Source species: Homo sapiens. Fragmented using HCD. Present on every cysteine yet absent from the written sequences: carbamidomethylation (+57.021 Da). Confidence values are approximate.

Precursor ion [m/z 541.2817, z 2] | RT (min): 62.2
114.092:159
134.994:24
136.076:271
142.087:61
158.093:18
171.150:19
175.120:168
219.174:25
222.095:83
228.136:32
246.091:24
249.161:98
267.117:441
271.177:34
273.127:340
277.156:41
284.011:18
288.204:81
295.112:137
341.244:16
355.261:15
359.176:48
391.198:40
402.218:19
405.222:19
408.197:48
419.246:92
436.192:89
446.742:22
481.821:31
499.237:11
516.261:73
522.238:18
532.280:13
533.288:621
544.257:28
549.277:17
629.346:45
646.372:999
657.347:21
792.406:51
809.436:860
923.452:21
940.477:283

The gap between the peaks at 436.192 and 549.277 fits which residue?
Difference 113.085, in line with leucine or isoleucine (L/I) (residue mass 113.084).

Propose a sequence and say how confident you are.
[Acetyl]-VMYLNMLR (0.99)

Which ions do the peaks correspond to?
114.09 a1, 136.08 immonium Y, 142.09 b1, 158.09 y1-NH3, 175.12 y1, 228.14 internal LN, 246.09 internal NM, 249.16 internal YL-CO, 267.12 internal MY-CO, 271.18 y2-NH3, 273.13 b2, 277.16 internal YL, 288.20 y2, 295.11 internal MY, 359.18 internal LNM, 391.20 internal YLN, 402.22 y3-NH3, 405.22 y6^2, 408.20 a3, 419.25 y3, 436.19 b3, 516.26 y4-NH3, 522.24 internal MYLN, 532.28 p-H2O^2, 533.29 y4, 549.28 b4, 629.35 y5-NH3, 646.37 y5, 792.41 y6-NH3, 809.44 y6, 923.45 y7-NH3, 940.48 y7

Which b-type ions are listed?
b1, b2, b3 and b4.